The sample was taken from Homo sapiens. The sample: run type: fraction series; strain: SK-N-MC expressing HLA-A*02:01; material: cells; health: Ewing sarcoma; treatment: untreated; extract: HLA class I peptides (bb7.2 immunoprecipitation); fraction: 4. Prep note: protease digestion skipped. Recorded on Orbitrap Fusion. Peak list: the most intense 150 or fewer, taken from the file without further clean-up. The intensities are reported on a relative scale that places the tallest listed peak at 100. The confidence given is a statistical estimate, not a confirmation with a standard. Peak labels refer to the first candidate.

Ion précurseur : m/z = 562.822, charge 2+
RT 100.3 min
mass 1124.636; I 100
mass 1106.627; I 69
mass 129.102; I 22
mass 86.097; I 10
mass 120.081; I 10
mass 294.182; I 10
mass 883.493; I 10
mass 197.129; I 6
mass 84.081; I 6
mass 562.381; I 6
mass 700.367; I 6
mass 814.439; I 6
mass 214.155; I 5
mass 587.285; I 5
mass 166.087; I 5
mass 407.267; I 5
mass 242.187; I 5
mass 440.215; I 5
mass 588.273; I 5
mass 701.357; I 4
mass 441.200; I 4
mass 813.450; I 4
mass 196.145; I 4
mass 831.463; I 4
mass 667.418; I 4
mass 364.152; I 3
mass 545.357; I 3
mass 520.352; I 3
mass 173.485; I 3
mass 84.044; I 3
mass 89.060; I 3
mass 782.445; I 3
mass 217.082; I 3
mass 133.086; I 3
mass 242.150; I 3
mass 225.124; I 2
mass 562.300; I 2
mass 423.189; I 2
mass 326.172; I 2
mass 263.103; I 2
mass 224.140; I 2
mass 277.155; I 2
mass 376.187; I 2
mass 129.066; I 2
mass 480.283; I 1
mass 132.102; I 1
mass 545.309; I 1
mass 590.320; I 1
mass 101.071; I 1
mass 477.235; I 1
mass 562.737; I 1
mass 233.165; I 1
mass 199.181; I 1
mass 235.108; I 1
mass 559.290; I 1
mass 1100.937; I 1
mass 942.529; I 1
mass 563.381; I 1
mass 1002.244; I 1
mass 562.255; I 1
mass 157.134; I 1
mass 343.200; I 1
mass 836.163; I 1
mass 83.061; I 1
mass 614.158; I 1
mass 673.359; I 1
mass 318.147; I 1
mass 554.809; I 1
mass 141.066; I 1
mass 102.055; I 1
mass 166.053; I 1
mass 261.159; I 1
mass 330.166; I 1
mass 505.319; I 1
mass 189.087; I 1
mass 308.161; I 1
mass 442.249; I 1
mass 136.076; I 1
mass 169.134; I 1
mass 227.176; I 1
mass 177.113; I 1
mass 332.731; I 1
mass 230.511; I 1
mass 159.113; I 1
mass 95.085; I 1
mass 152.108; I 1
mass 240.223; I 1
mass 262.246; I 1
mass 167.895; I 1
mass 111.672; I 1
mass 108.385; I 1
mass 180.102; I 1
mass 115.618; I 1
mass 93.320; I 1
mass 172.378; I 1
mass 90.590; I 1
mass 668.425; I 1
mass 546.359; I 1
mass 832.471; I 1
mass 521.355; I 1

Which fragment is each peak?
84.044 Imm-Q-NH3
84.081 Imm-K-NH3
86.097 Imm-L/I
101.071 a1
120.081 Imm-F
166.087 y1
214.155 a2
224.140 b2-H2O
225.124 b2-NH3
242.150 b2
277.155 y2-NH3
294.182 y2
326.172 b3-NH3
330.166 internal-LTD
343.200 b3
364.152 internal-TDF
376.187 internal-DFI
407.267 y3
440.215 b4-H2O
441.200 b4-NH3
442.249 y7++
477.235 internal-LTDF
480.283 b8++
520.352 y4
521.355 y4 13C
587.285 b5-H2O
588.273 b5-NH3
667.418 y5
668.425 y5 13C
700.367 b6-H2O
701.357 b6-NH3
782.445 y6
813.450 b7-H2O
814.439 b7-NH3
831.463 b7
832.471 b7 13C
883.493 y7
942.529 b8-NH3
1124.636 precursor

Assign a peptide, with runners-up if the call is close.
QLTDFILKF
Match probability: 99%

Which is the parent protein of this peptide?
Large ribosomal subunit protein eL14 (RPL14, P50914), residues 56 to 64.